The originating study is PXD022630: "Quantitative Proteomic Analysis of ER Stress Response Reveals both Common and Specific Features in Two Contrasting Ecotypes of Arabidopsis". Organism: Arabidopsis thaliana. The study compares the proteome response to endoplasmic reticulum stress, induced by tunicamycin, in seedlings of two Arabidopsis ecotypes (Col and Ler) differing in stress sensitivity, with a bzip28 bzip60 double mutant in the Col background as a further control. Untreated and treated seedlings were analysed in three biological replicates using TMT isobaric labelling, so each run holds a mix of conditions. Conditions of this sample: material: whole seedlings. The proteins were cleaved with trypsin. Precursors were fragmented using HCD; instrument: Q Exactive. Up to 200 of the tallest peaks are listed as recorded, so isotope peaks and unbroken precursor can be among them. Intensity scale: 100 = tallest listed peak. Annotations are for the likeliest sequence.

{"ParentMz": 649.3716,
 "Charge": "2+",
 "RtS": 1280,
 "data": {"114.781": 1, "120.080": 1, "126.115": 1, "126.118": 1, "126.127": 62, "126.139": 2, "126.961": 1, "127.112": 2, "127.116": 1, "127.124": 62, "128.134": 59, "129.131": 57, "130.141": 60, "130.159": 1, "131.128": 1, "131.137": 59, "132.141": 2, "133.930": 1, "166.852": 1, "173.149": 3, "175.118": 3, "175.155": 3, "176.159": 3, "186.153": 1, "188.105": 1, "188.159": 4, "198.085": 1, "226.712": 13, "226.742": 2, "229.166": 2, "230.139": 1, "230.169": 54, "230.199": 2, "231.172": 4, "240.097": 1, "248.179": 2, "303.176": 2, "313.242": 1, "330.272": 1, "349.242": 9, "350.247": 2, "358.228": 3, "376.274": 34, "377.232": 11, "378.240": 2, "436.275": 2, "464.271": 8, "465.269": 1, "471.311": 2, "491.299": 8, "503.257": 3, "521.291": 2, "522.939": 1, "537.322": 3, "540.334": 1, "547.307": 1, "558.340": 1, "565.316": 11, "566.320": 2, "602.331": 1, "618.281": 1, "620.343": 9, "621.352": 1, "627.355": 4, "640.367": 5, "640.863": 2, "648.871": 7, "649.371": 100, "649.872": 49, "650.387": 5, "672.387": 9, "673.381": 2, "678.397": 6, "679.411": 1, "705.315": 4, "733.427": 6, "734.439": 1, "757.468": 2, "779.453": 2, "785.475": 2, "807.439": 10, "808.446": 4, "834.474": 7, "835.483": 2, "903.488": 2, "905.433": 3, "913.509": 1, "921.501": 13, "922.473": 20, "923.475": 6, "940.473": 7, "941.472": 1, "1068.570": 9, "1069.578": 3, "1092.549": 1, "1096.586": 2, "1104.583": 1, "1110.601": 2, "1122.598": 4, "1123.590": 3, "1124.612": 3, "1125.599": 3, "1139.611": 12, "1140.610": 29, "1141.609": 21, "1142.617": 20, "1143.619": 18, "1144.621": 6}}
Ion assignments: 120.08 F immonium, 126.12 reporter, 126.13 reporter, 127.12 reporter, 128.13 reporter, 129.13 reporter, 130.14 reporter, 131.14 reporter, 132.14 reporter isotope, 230.17 intact tag, 231.17 intact tag isotope, 349.24 a(1), 350.25 a(1) isotope, 376.27 y(1), 377.23 b(1), 378.24 b(1) isotope, 436.28 a(2), 464.27 b(2), 465.27 b(2) isotope, 491.30 y(2), 537.32 a(3), 547.31 b(3)-H2O, 565.32 b(3), 566.32 b(3) isotope, 602.33 y(3)-H2O, 620.34 y(3), 621.35 y(3) isotope, 640.37 p-H2O++, 640.86 p-H2O++ isotope, 649.37 p++, 649.87 p++ isotope, 678.40 b(4), 679.41 b(4) isotope, 733.43 y(4), 734.44 y(4) isotope, 779.45 a(5), 807.44 b(5), 808.45 b(5) isotope, 834.47 y(5), 835.48 y(5) isotope, 903.49 y(6)-H2O, 921.50 y(6), 922.47 b(6), 923.48 b(6) isotope
Proposed sequence: [+229.1629]-FSTLEDK[+229.1629] (0.99)
Formula: C53[13C]8H98N10[15N]2O18; Monoisotopic mass: 1296.7331 Da; Precursor error: -3.4 ppm; Bond coverage: 6 of 6; Neutral mass: 1296.729 Da; Stretches of unproven order: none
Further peaks fit a co-eluting peptide: [+229.1629]-QISNLQQSISDAEQR/3 at m/z 649.34, with 175.12 y(1), 303.18 y(2), 471.31 b(2), 503.26 y(4), 558.34 b(3), 618.28 y(5), 672.39 b(4), 705.32 y(6), 785.48 b(5), 905.43 y(8)